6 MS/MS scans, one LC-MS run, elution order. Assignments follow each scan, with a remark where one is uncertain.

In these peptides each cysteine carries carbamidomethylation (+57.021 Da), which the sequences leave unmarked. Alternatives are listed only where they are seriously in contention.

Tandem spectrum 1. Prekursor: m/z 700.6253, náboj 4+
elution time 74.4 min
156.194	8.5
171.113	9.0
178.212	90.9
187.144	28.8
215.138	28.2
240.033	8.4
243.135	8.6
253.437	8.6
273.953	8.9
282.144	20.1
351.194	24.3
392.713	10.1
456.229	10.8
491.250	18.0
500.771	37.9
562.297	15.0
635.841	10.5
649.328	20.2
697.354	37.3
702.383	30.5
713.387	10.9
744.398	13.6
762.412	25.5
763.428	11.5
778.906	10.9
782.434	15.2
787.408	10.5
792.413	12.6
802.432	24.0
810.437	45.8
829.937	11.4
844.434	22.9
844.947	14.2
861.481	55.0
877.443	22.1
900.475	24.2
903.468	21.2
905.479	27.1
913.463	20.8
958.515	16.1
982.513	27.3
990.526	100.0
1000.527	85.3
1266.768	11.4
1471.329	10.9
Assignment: LPDHVSIVEPK(gg)DEILPTTPISEQK, 0.90
Molecular formula: C124H203N31O42 | Bond coverage: 10 of 23 | Protein: Small ribosomal subunit protein uS3 (RPS3, P23396) | Order not fixed by the main ion series: L1-V5, P10-L15, P19-I20, S21-K24
Fragment assignments:
156.194	8.5 n/a
171.113	9.0 n/a
178.212	90.9 n/a
187.144	28.8 n/a
215.138	28.2 EI-28 internal
240.033	8.4 n/a
243.135	8.6 EI internal
253.437	8.6 n/a
273.953	8.9 n/a
282.144	20.1 n/a
351.194	24.3 y6^2+
392.713	10.1 y7-18^2+
456.229	10.8 n/a
491.250	18.0 y4
500.771	37.9 y9^2+
562.297	15.0 b5
635.841	10.5 n/a
649.328	20.2 b6
697.354	37.3 PK(gg)DEI internal
702.383	30.5 n/a
713.387	10.9 n/a
744.398	13.6 b7-18
762.412	25.5 b7
763.428	11.5 n/a
778.906	10.9 n/a
782.434	15.2 n/a
787.408	10.5 n/a
792.413	12.6 n/a
802.432	24.0 y7
810.437	45.8 PK(gg)DEIL internal
829.937	11.4 n/a
844.434	22.9 n/a
844.947	14.2 n/a
861.481	55.0 b8
877.443	22.1 n/a
900.475	24.2 b15^2+
903.468	21.2 y8
905.479	27.1 y15^2+
913.463	20.8 n/a
958.515	16.1 n/a
982.513	27.3 y9-18
990.526	100.0 b9
1000.527	85.3 y9
1266.768	11.4 n/a
1471.329	10.9 n/a

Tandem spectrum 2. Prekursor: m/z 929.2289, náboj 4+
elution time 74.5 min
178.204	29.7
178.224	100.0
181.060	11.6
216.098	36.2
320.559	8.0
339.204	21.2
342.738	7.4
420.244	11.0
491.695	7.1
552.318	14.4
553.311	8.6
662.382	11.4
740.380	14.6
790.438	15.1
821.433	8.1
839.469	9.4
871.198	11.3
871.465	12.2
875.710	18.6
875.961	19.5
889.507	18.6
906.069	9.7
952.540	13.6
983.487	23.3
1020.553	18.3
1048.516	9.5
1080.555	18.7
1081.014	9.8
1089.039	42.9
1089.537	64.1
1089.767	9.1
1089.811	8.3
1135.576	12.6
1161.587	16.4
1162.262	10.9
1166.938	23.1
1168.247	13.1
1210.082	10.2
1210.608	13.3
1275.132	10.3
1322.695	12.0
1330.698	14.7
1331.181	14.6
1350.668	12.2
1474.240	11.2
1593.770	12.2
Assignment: SQPLQNVSTVLQK(gg)PNPLYNQNTDMVQK(gg)SVSK, 0.25; else other, 0.75
Fragment assignments:
178.204	29.7 n/a
178.224	100.0 n/a
181.060	11.6 n/a
216.098	36.2 b2
320.559	8.0 n/a
339.204	21.2 QPL internal
342.738	7.4 n/a
420.244	11.0 y4
491.695	7.1 n/a
552.318	14.4 n/a
553.311	8.6 n/a
662.382	11.4 y5
740.380	14.6 n/a
790.438	15.1 y6
821.433	8.1 n/a
839.469	9.4 n/a
871.198	11.3 n/a
871.465	12.2 n/a
875.710	18.6 n/a
875.961	19.5 n/a
889.507	18.6 y7
906.069	9.7 n/a
952.540	13.6 n/a
983.487	23.3 y16^2+
1020.553	18.3 y8
1048.516	9.5 n/a
1080.555	18.7 n/a
1081.014	9.8 n/a
1089.039	42.9 y18^2+
1089.537	64.1 y18^2+ 13C
1089.767	9.1 n/a
1089.811	8.3 n/a
1135.576	12.6 y9
1161.587	16.4 n/a
1162.262	10.9 n/a
1166.938	23.1 y29^3+
1168.247	13.1 n/a
1210.082	10.2 n/a
1210.608	13.3 n/a
1275.132	10.3 n/a
1322.695	12.0 n/a
1330.698	14.7 n/a
1331.181	14.6 n/a
1350.668	12.2 y11
1474.240	11.2 y24^2+
1593.770	12.2 n/a

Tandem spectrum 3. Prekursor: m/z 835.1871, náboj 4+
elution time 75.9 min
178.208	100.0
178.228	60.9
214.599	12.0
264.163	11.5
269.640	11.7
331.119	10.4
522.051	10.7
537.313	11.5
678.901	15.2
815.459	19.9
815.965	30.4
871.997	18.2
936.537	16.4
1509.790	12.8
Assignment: ALK(gg)HMDGGQIDGQEITATAVLAPWPRPPPR isolated at M+1, 0.60; else other, 0.40
Fragment assignments:
178.208	100.0 n/a
178.228	60.9 n/a
214.599	12.0 n/a
264.163	11.5 n/a
269.640	11.7 n/a
331.119	10.4 n/a
522.051	10.7 n/a
537.313	11.5 y9^2+
678.901	15.2 y12^2+
815.459	19.9 y15^2+
815.965	30.4 y15^2+ 13C
871.997	18.2 y16^2+
936.537	16.4 y17^2+
1509.790	12.8 n/a

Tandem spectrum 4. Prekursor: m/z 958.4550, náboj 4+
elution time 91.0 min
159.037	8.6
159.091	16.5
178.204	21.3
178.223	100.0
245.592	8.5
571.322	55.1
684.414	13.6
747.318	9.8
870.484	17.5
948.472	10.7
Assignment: GPM(ox)SMK(gg)EVDEQMLAIQSKN(deam)SSYFVEWIPNNVK, 0.35; else GPM(ox)SMK(gg)EVDEQMLAIQ(deam)SKNSSYFVEWIPNNVK, 0.10; else GPM(ox)SMK(gg)EVDEQ(deam)MLAIQSKNSSYFVEWIPNNVK, 0.05; else other, 0.50
Fragment assignments (best match):
159.037	8.6 n/a
159.091	16.5 imm W
178.204	21.3 n/a
178.223	100.0 n/a
245.592	8.5 n/a
571.322	55.1 y5
684.414	13.6 y6
747.318	9.8 b12^2+
870.484	17.5 y7
948.472	10.7 y16-17^2+

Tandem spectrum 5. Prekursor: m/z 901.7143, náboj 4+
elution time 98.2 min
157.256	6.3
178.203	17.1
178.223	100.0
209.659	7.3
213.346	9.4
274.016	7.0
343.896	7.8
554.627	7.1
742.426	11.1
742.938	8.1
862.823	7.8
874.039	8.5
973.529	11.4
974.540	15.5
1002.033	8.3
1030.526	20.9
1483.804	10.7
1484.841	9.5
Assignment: FLK(gg)NIGWGTDQGIGGFGEEPGIK(gg)SQLMNLIR, 0.30; else other, 0.70
Fragment assignments:
157.256	6.3 n/a
178.203	17.1 n/a
178.223	100.0 n/a
209.659	7.3 n/a
213.346	9.4 n/a
274.016	7.0 n/a
343.896	7.8 n/a
554.627	7.1 n/a
742.426	11.1 y12^2+
742.938	8.1 n/a
862.823	7.8 n/a
874.039	8.5 n/a
973.529	11.4 b7
974.540	15.5 y8
1002.033	8.3 y17^2+
1030.526	20.9 y18^2+
1483.804	10.7 n/a
1484.841	9.5 n/a

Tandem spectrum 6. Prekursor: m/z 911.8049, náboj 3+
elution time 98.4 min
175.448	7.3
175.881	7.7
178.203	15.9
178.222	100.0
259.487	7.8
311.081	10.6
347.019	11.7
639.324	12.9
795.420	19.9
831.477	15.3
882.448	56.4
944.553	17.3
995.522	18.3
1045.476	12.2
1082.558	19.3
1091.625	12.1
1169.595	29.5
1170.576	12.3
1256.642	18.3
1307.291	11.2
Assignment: KNAFASVILFGTNNSSSISGVW(diox)VFR, 0.35; else other, 0.65
Fragment assignments:
175.448	7.3 n/a
175.881	7.7 n/a
178.203	15.9 n/a
178.222	100.0 n/a
259.487	7.8 n/a
311.081	10.6 n/a
347.019	11.7 n/a
639.324	12.9 y4
795.420	19.9 y6
831.477	15.3 b8
882.448	56.4 y7
944.553	17.3 b9
995.522	18.3 y8
1045.476	12.2 n/a
1082.558	19.3 y9
1091.625	12.1 b10
1169.595	29.5 y10
1170.576	12.3 n/a
1256.642	18.3 y11
1307.291	11.2 n/a

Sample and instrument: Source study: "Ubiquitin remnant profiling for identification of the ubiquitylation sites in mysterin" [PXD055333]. The biological material was derived from Homo sapiens. The sample: strain: HEK293T; material: cells; extract: K-ε-GG ubiquitin remnant peptide enrichment. Peptides were produced with trypsin as the protease. MS/MS on Orbitrap Fusion Lumos, fragmentation by HCD.